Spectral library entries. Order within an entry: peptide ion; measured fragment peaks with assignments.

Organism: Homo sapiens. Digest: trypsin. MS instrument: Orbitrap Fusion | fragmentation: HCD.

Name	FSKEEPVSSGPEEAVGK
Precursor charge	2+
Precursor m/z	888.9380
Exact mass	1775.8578
"m/z","Rel. Int. (%)","ion"
"114.024","4",""
"120.080","7","F immonium"
"129.101","45","y(1)-H2O+"
"147.113","6","y(1)+"
"148.130","12",""
"148.140","14",""
"148.163","7",""
"161.402","5",""
"166.775","5",""
"204.133","29","y(2)+"
"216.134","7","int. SK"
"223.161","7",""
"229.940","5",""
"303.202","11","y(3)+"
"363.199","16","b(3)+"
"430.227","8",""
"474.232","15","b(4)-H2O+"
"484.553","7",""
"490.259","6",""
"492.245","22","b(4)+"
"593.285","7","a(5)+"
"603.278","7","b(5)-H2O+"
"621.284","49","b(5)+"
"653.319","27",""
"729.383","10","y(7)+"
"743.347","23",""
"766.903","35",""
"771.877","27","y(15)++"
"772.396","14",""
"786.397","12","y(8)+"
"790.396","9",""
"809.866","9",""
"815.412","9","y(16)++"
"817.402","8","b(7)+"
"871.421","14",""
"873.422","13","y(9)+"
"879.933","17","precursor-H2O++"
"960.455","25","y(10)+"
"966.470","9",""
"1043.557","9",""
"1120.560","21",""
"1121.577","24",""
"1156.577","100","y(12)+"
"1285.616","24","y(13)+"
"1414.663","18","y(14)+"
"1501.893","8",""
"1573.720","8","b(15)+"
"1574.723","9","b(15)+ isotope"
Confidence: 99%

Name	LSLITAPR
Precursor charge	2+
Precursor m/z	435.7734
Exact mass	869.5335
"m/z","Rel. Int. (%)","ion"
"110.071","2",""
"112.087","2","R-NH3 immonium"
"120.080","9",""
"129.101","21",""
"130.086","4",""
"133.085","11",""
"135.089","6",""
"136.075","8",""
"147.112","4",""
"155.118","4",""
"158.092","2","y(1)-NH3+"
"173.115","2",""
"173.128","26","a(2)+"
"173.429","7",""
"175.118","11","y(1)+"
"177.113","2",""
"178.115","3",""
"179.116","2",""
"183.112","6","b(2)-H2O+"
"197.127","2",""
"199.180","19","int. LI-CO"
"201.123","28","b(2)+"
"212.139","3",""
"213.087","4",""
"223.154","2",""
"227.174","5","int. LI"
"233.128","3",""
"233.164","2",""
"244.164","2",""
"255.144","22","y(2)-NH3+"
"261.156","2",""
"268.140","3",""
"271.687","2",""
"272.170","8","y(2)+"
"277.115","3",""
"277.653","2",""
"294.181","4",""
"296.196","29","b(3)-H2O+"
"301.185","6",""
"314.206","3","b(3)+"
"326.182","4","y(3)-NH3+"
"326.709","2","y(6)-H2O++"
"343.209","16","y(3)+"
"372.793","2",""
"400.230","3",""
"418.260","7",""
"429.282","3",""
"444.255","100","y(4)+"
"457.243","3",""
"484.775","4",""
"508.287","3",""
"513.297","3",""
"514.807","2",""
"539.329","3","y(5)-H2O+"
"542.365","2",""
"554.296","3",""
"557.341","70","y(5)+"
"565.271","3",""
"656.310","2",""
"657.405","2",""
"670.424","36","y(6)+"
"739.451","3","y(7)-H2O+"
"757.456","44","y(7)+"
"767.438","4",""
Confidence: 99%

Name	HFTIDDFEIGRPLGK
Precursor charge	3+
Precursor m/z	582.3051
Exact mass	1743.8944
"m/z","Rel. Int. (%)","ion"
"110.071","49","H immonium"
"110.356","6",""
"112.811","8",""
"120.080","68","F immonium"
"124.439","6",""
"129.101","26","y(1)-H2O+"
"130.064","8",""
"131.081","7",""
"136.075","20",""
"143.909","7",""
"147.112","23","y(1)+"
"151.509","7",""
"159.075","10",""
"182.995","8",""
"185.164","15",""
"187.144","12","int. TI-CO"
"201.611","8",""
"204.134","10","y(2)+"
"215.139","12","int. TI"
"257.139","28","a(2)+"
"285.134","41","b(2)+"
"289.116","9",""
"370.740","11","y(7)++"
"378.120","15",""
"396.128","16",""
"403.747","10",""
"491.198","23",""
"491.279","11",""
"499.284","10",""
"509.303","11",""
"536.223","100",""
"576.300","14","precursor-H2O+++"
"627.393","50","y(6)+"
"729.319","38","b(6)+"
"730.345","13",""
"730.890","18","y(13)++"
"740.477","36","y(7)+"
"804.416","20","y(14)++"
"851.064","13",""
"869.528","19","y(8)+"
"876.391","19","b(7)+"
"911.693","11",""
"1005.427","19","b(8)+"
Confidence: 99%

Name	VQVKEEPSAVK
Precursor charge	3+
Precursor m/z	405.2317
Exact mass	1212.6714
"m/z","Rel. Int. (%)","ion"
"117.102","6",""
"120.080","53",""
"129.102","30","y(1)-H2O+"
"130.086","9","y(1)-NH3+"
"131.081","7",""
"147.112","13","y(1)+"
"158.092","3",""
"159.076","5",""
"159.112","4","y(3)++"
"175.119","11",""
"177.102","87",""
"182.128","4",""
"183.112","4",""
"200.139","5","a(2)+"
"205.097","15",""
"210.123","3","b(2)-H2O+"
"211.108","5","b(2)-NH3+"
"228.134","8","b(2)+"
"228.170","3","y(2)-H2O+"
"229.131","2",""
"238.118","3","int. PSA-H2O"
"246.155","3",""
"246.181","6","y(2)+"
"251.155","4","y(5)++"
"255.109","2",""
"256.129","5","int. PSA"
"273.119","3",""
"274.118","8",""
"292.129","5",""
"294.148","4",""
"316.162","3",""
"317.161","4",""
"317.218","3","y(3)+"
"327.202","5","b(3)+"
"333.188","10",""
"355.198","4","int. PSAV"
"367.683","2",""
"387.186","2","int. KEE"
"387.680","2",""
"396.193","3",""
"413.178","2",""
"430.205","7",""
"435.733","3","y(8)-NH3++"
"444.245","8","y(8)++"
"447.231","31",""
"450.236","2",""
"468.246","3",""
"493.781","2","y(9)++"
"501.304","14","y(5)+"
"518.269","24",""
"540.293","2",""
"548.804","7","y(10)-H2O++"
"549.299","12","y(10)-NH3++"
"587.292","5",""
"588.278","5",""
"597.290","3",""
"605.301","100",""
"612.337","3","y(6)-H2O+"
"615.285","6",""
"630.346","4","y(6)+"
"741.379","5","y(7)-H2O+"
"759.390","13","y(7)+"
"852.414","2",""
"887.486","5","y(8)+"
Confidence: 99%